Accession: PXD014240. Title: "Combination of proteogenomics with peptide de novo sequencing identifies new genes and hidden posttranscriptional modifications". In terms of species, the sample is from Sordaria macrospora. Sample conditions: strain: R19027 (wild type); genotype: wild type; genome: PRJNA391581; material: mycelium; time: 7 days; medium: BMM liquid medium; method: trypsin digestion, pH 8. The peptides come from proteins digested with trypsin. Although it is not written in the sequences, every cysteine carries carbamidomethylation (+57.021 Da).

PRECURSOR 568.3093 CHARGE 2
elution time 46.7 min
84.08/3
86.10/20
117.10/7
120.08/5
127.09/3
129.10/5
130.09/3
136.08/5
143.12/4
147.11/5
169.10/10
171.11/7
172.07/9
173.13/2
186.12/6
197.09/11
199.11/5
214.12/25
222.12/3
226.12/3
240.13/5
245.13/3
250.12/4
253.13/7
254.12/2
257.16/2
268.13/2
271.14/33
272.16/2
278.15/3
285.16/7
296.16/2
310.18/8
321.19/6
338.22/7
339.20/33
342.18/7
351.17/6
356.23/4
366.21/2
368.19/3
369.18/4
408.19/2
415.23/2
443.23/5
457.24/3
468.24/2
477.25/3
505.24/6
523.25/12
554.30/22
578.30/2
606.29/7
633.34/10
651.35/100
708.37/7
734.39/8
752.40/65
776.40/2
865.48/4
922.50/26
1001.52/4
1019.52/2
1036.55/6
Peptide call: VNGITPPFYK
Estimated confidence: 0.99
Chemical formula: C55H82N12O14 | Theoretical neutral mass: 1134.6073 Da | Precursor error: -2.9 ppm | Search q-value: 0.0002 | Source protein: Peptidase A1 domain-containing protein (SMACR_03712, A0A8S8ZYK3) | Species: Sordaria macrospora | Residues the ladder does not order: none
Ion assignments: 147.11 [y1 +K], 310.18 [y2 +Y], 457.24 [y3 +F], 554.30 [y4 +P], 651.35 [y5 +P], 752.40 [y6 +T], 865.48 [y7 +I], 922.50 [y8 +G], 1036.55 [y9 +N], 214.12 [b2 +VN], 271.14 [b3 +G], 129.10 [y1-H2O], 130.09 [y1-NH3], 734.39 [y6-H2O], 368.19 [y6-NH3^2], 1019.52 [y9-NH3], 197.09 [b2-NH3], 253.13 [b3-H2O], 254.12 [b3-NH3], 366.21 [b4-H2O], 186.12 [a2], 143.12 [int GI-CO], 171.11 [int GI], 172.07 [int NG], 199.11 [int TP], 245.13 [int PF], 272.16 [int GIT], 278.15 [int TPP-H2O], 285.16 [int NGI], 296.16 [int TPP], 342.18 [int PPF], 408.19 [int PFY], 443.23 [int TPPF], 505.24 [int PPFY], 84.08 [K-NH3 immonium], 86.10 [L/I immonium], 120.08 [F immonium], 136.08 [Y immonium]